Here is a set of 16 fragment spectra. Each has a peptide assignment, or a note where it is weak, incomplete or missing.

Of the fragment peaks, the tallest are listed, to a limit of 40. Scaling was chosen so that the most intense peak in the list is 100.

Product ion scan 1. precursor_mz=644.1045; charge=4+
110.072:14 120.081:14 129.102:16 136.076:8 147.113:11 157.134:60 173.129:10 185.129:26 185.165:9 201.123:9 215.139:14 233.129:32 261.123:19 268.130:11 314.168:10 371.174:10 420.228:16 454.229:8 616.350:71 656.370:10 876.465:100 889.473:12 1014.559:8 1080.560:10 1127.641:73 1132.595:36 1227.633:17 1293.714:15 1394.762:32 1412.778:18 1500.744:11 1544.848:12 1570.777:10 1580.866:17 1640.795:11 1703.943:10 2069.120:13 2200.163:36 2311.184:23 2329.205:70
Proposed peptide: DKETGRLTLLPSTVSVPYPVC[+71.0371]VK (confidence 90%)
What each peak is:
y1-H2O 129.102
imm Y 136.076
y1 147.113
int TV-CO 173.129
int TV 201.123
int LT 215.139
int PY-CO 233.129
int PY 261.123
int PVC[+71.0371] 371.174
y3 420.228
y5 616.350
b12(2+) 656.370
y7 876.465
b9 1014.559
b10 1127.641
b12-H2O 1293.714
b13-H2O 1394.762
b13 1412.778
b15-H2O 1580.866
b21-NH3 2311.184

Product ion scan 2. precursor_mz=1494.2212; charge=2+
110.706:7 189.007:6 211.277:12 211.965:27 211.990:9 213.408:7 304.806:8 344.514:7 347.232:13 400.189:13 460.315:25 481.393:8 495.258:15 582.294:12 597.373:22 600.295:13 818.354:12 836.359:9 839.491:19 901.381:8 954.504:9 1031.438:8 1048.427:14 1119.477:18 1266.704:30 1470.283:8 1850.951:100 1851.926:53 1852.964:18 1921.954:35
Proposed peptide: TASASC[+71.0371]LMTEAPGEVSDAQLDELHLSIK (confidence 90%)
What each peak is:
y3 347.232
b5-H2O 400.189
y4 460.315
y5 597.373
b8-H2O 818.354
b8 836.359
y7 839.491
b10-H2O 1048.427
b11-H2O 1119.477
y11 1266.704
y17 1850.951
y18 1921.954

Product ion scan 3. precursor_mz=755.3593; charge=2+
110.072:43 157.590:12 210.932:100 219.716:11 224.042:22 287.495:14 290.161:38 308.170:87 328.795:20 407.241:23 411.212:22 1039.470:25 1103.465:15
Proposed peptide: GLHVTAEVEDHM[+15.9949]R (confidence 90%)
What each peak is:
imm H 110.072
b6(2+) 290.161
b3 308.170
b4 407.241
y9 1103.465

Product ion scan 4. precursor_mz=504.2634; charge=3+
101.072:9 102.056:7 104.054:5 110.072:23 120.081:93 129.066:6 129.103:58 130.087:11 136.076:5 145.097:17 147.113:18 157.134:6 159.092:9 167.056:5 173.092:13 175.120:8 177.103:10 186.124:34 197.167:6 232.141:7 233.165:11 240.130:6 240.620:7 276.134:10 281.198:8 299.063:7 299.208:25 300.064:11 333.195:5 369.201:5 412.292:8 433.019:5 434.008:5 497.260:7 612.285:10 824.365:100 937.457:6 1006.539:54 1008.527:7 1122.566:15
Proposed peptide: AGFIGKIPDDQHGR (confidence 99%)
What each peak is:
a2 101.072
imm H 110.072
imm F 120.081
b2 129.066
y1 175.120
int GK 186.124
y2 232.141
y4-NH3(2+) 240.620
b3 276.134
int IGK 299.208
y3 369.201
int IGKI 412.292
y4 497.260
y5 612.285
y7 824.365
y8 937.457
y10 1122.566

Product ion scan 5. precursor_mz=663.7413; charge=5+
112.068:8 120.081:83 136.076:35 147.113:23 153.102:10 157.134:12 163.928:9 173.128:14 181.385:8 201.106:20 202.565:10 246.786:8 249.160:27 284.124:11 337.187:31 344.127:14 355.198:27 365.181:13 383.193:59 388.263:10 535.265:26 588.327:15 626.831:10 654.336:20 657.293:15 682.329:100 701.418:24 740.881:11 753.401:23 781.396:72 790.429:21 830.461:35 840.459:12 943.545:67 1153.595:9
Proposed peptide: RYGSAFVPMDEALAQVVIDLSNRPHLEMR (confidence 90%)
What each peak is:
imm F 120.081
imm Y 136.076
int PMD 344.127
b5 535.265
y10(2+) 626.831
a6 654.336
int PMDEAL 657.293
b6 682.329
y12(2+) 740.881
a7 753.401
b7 781.396
y20(2+) 1153.595

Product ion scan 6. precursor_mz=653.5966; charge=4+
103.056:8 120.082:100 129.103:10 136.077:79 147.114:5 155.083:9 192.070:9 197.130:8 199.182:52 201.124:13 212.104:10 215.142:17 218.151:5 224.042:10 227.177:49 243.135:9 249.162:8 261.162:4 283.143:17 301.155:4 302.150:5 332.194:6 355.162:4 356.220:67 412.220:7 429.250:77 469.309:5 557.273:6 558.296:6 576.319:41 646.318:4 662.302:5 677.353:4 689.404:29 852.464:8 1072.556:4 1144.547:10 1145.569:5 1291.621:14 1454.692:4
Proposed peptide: LIEIPGFSC[+71.0371]VKPEGAFYLFPNAK (confidence 90%)
What each peak is:
imm F 120.082
y1-H2O 129.103
imm Y 136.077
y1 147.114
int PG 155.083
a2 199.182
y2-NH3 201.124
int PN 212.104
int IE-CO 215.142
y2 218.151
b2 227.177
int IE 243.135
int LF 261.162
int PNA 283.143
int PGF 302.150
y3 332.194
int PEGA 355.162
b3 356.220
y4-NH3 412.220
y4 429.250
b4 469.309
y5 576.319
int PGFSC[+71.0371]V 662.302
y12(2+) 677.353
y6 689.404
y7 852.464

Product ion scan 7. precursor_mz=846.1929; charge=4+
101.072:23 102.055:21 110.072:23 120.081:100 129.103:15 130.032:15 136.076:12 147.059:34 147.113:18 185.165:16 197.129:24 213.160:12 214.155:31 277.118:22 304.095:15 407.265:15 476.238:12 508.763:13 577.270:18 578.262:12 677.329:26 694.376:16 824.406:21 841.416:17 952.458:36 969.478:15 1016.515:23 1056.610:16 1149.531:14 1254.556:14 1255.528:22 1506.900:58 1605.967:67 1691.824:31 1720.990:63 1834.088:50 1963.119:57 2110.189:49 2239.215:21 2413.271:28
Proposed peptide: QLSEHVFQC[+71.0371]EFELDVPLRIPVHTWFIK (confidence 90%)
What each peak is:
a1 101.072
imm E 102.055
imm H 110.072
imm F 120.081
y1-H2O 129.103
y1 147.113
int VP 197.129
a2 214.155
int EF 277.118
int C[+71.0371]E 304.095
y3 407.265
b8-H2O(2+) 476.238
b5-H2O 577.270
b5-NH3 578.262
b6-NH3 677.329
b7 841.416
b8-NH3 952.458
b8 969.478
b10-H2O 1254.556
b10-NH3 1255.528
y12 1506.900
y13 1605.967
y14 1720.990
y15 1834.088
y16 1963.119
y17 2110.189
y18 2239.215
y19 2413.271

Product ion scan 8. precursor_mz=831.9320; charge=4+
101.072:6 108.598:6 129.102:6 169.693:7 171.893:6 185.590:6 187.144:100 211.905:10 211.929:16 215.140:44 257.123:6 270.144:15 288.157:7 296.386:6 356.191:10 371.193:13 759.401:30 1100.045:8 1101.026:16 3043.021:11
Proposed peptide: TLSSIIGVQQVPEEETHRYGIIDPLTSEGR (confidence 60%)
What each peak is:
imm Q 101.072
a2 187.144
b2 215.140
int QQ 257.123
int LSS-H2O 270.144
int LSS 288.157
int VQQ 356.191
b4-H2O 371.193
y7 759.401
y19(2+) 1100.045

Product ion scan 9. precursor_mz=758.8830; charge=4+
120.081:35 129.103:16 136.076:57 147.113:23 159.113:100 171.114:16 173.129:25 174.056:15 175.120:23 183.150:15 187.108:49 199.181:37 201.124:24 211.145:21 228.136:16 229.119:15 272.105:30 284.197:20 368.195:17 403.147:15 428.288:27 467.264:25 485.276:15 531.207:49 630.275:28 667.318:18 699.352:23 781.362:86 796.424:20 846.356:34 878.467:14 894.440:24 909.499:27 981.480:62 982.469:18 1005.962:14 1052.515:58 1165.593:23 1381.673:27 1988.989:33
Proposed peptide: SVAGAVVDPLLPC[+71.0371]MQVSELASLNNNTYR (confidence 90%)
What each peak is:
imm Y 136.076
a2 159.113
int VA 171.114
int SL-CO 173.129
y1 175.120
int PL-CO 183.150
b2 187.108
int SL 201.124
int PL 211.145
int QV 228.136
int PC[+71.0371] 272.105
b5-H2O 368.195
int PC[+71.0371]M 403.147
b6-H2O 467.264
b6 485.276
int PC[+71.0371]MQ 531.207
int PC[+71.0371]MQV 630.275
y5 667.318
y6 781.362
b9 796.424
y7 894.440
b10 909.499
y8 981.480
y17(2+) 1005.962
y9 1052.515
y10 1165.593
y12 1381.673

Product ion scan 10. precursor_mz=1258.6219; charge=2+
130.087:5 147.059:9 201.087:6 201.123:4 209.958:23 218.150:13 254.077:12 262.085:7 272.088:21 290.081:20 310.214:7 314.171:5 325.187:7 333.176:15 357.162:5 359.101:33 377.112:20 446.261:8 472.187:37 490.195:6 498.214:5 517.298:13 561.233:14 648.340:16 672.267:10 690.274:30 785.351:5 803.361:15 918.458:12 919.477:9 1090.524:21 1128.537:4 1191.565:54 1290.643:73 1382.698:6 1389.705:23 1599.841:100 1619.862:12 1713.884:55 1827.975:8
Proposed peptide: DC[+71.0371]SIAEINPLVVTGDGNVMALDAK (confidence 90%)
What each peak is:
y1-NH3 130.087
int AE 201.087
y2-NH3 201.123
y2 218.150
a2 262.085
b2 290.081
int PLV 310.214
int IAE 314.171
int INP 325.187
y3 333.176
b3-H2O 359.101
b3 377.112
y4 446.261
b4-H2O 472.187
b4 490.195
y5 517.298
b5 561.233
y6 648.340
b6-H2O 672.267
b6 690.274
b7-H2O 785.351
b7 803.361
y11 1090.524
y12 1191.565
y13 1290.643
y14 1389.705
y16 1599.841
y17 1713.884

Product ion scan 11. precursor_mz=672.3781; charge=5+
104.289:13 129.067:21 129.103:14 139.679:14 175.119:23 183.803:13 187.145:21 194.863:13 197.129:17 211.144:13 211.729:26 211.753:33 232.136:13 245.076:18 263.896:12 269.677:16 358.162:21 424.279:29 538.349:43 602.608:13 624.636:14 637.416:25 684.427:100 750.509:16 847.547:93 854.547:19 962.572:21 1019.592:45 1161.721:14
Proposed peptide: KIELSIIGAETELDRTVIDEIGDPLVHLIR (confidence 90%)
What each peak is:
int GA 129.067
y1 175.119
int PL 211.144
int DE 245.076
y4(2+) 269.677
int ELD 358.162
y7(2+) 424.279
y4 538.349
y5 637.416
b6 684.427
y6 750.509
y7 847.547
b8 854.547
y8 962.572
y9 1019.592

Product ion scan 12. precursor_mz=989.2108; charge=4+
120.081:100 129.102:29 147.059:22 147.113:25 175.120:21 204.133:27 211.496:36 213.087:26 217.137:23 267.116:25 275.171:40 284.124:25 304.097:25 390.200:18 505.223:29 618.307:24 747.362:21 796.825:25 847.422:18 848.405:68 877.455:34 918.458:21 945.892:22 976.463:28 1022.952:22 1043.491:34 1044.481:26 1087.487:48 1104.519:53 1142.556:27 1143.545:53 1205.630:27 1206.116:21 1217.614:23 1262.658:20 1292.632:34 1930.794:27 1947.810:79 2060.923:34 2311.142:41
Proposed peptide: MYGLSC[+71.0371]HAM[+15.9949]EPNNGINAGILLC[+71.0371]EFLQQTELDDAGK (confidence 50%); or M[+15.9949]YGLSC[+71.0371]HAMEPNNGINAGILLC[+71.0371]EFLQQTELDDAGK (confidence 40%)
Same sequence; the site is what is uncertain.
What each peak is for the leading candidate:
imm F 120.081
y1-H2O 129.102
y1 147.113
y2 204.133
a2 267.116
y3 275.171
int C[+71.0371]E 304.097
y4 390.200
y5 505.223
y6 618.307
y7 747.362
b14(2+) 796.825
y8 848.405
b17(2+) 945.892
y9 976.463
b20(2+) 1087.487
y10 1104.519
y11 1217.614
b18-NH3 1930.794
b18 1947.810
b19 2060.923

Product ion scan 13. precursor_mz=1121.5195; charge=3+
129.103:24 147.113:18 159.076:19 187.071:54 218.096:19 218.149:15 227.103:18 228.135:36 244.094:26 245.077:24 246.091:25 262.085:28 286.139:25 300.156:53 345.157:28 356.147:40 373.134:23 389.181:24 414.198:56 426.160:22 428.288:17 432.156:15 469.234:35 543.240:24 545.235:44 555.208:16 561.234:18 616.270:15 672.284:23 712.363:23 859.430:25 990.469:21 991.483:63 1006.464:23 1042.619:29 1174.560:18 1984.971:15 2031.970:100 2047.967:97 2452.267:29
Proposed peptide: DAINMVEAGADEVPEEIM[+15.9949]LEAIM[+15.9949]FGHEEIK (confidence 75%); or DAINM[+15.9949]VEAGADEVPEEIM[+15.9949]LEAIMFGHEEIK (confidence 10%)
Same sequence; the site is what is uncertain.
What each peak is for the leading candidate:
y1-H2O 129.103
y1 147.113
a2 159.076
b2 187.071
int GAD 244.094
b3 300.156
int NMV 345.157
int PEE 356.147
int GADE 373.134
b4 414.198
b5 545.235
y6 712.363
y7 859.430
y8 1006.464
y17 2047.967

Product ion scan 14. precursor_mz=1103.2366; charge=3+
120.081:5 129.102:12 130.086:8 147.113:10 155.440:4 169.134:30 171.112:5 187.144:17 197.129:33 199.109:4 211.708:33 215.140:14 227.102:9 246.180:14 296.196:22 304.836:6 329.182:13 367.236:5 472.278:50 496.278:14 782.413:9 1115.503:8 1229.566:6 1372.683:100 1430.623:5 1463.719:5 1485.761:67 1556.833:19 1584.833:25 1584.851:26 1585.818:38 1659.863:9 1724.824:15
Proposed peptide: TINIHRPFMFDLVPVVAEIM[+15.9949]ADFYPEVK (confidence 90%)
What each peak is:
imm F 120.081
y1-H2O 129.102
y1-NH3 130.086
y1 147.113
int VA 171.112
a2 187.144
b2-H2O 197.129
int PE-CO 199.109
b2 215.140
int PE 227.102
y2 246.180
int VPV 296.196
b3 329.182
int PVVA 367.236
y4 472.278
int PVVAE 496.278
y6 782.413
y9 1115.503
b11 1372.683
b12 1485.761
a13 1556.833
b13 1584.833
y15-CH4SO 1659.863

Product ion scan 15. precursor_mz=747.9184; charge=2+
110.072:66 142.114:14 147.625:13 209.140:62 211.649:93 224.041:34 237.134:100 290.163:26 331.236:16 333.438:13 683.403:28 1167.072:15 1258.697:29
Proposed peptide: HVALNHHINQALK (confidence 60%)
What each peak is:
imm H 110.072
a2 209.140
b2 237.134
b3-H2O 290.163
y3 331.236
y11 1258.697

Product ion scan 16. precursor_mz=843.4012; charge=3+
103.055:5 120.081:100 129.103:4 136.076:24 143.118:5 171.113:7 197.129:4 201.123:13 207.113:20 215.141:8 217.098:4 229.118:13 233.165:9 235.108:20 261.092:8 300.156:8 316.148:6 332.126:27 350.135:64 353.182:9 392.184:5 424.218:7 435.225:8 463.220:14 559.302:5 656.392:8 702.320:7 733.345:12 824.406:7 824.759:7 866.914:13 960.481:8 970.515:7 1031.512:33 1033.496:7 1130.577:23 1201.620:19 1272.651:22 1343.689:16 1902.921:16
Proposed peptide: FSDLYAVEMEAAAVAQVC[+71.0371]HQFK (confidence 90%)
What each peak is:
imm F 120.081
y1-H2O 129.103
imm Y 136.076
int AV-CO 143.118
int AV 171.113
int DL-CO 201.123
a2 207.113
b2-H2O 217.098
int DL 229.118
b2 235.108
int EM 261.092
int AVE 300.156
int SDL 316.148
b3-H2O 332.126
b3 350.135
int DLY 392.184
a4 435.225
b4 463.220
y4 559.302
y5 733.345
y15(2+) 866.914
y7 960.481
y8 1031.512
y18(2+) 1033.496
y9 1130.577
y10 1201.620
y11 1272.651
y12 1343.689
y17 1902.921

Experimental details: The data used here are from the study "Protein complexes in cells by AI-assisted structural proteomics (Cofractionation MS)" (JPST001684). The origin of the sample is Bacillus subtilis subsp. subtilis str. 168. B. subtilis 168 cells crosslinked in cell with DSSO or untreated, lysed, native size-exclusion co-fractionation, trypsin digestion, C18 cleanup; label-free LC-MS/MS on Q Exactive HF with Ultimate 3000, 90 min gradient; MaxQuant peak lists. The proteins underwent trypsin digestion.